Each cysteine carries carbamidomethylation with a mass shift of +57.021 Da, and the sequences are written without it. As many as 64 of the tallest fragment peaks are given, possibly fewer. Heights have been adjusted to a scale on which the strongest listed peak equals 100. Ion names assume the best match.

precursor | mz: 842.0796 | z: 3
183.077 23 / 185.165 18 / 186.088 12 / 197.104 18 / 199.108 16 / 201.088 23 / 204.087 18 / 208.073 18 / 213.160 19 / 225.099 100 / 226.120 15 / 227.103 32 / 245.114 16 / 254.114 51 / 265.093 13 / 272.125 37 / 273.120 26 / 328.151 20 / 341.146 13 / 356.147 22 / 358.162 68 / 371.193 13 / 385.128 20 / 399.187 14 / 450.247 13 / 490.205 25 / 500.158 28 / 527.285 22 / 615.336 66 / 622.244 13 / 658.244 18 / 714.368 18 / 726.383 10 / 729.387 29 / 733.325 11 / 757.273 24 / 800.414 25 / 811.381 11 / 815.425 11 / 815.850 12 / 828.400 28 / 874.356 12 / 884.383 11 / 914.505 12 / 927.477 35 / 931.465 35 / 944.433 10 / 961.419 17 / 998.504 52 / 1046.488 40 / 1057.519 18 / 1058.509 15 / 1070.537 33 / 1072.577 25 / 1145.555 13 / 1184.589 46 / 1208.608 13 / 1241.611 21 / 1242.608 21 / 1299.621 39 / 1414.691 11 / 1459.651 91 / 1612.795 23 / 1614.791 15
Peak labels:
183.077 → b2-18
201.088 → b2
254.114 → b3-18
272.125 → b3
273.120 → internal SAN
328.151 → internal PET
341.146 → internal NPE
356.147 → internal PEE
371.193 → internal TPAT
399.187 → internal PETA
527.285 → internal PETAK
615.336 → y5
729.387 → y6
800.414 → y7
931.465 → y8
1046.488 → y9
1145.555 → y10
1299.621 → y12-18
1414.691 → y13
1612.795 → y15
Best match: [Acetyl]-ASANPETAKPTPATVDMANPEELK, probability 90%
Calculated mass: 2523.2163 Da | Precursor error: +0.3 ppm | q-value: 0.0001 | Precursor neutral mass: 2523.217 Da

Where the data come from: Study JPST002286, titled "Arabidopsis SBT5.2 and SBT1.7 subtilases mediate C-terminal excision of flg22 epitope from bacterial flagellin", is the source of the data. Conditions of this sample: organism: Arabidopsis thaliana; strain: Columbia; material: submerged culture medium; genotype: wild type; medium: B5 liquid medium with 1% sucrose; extract: Lys-C/trypsin digest. The proteins were cleaved with trypsin. Which instrument and fragmentation? Q Exactive and HCD.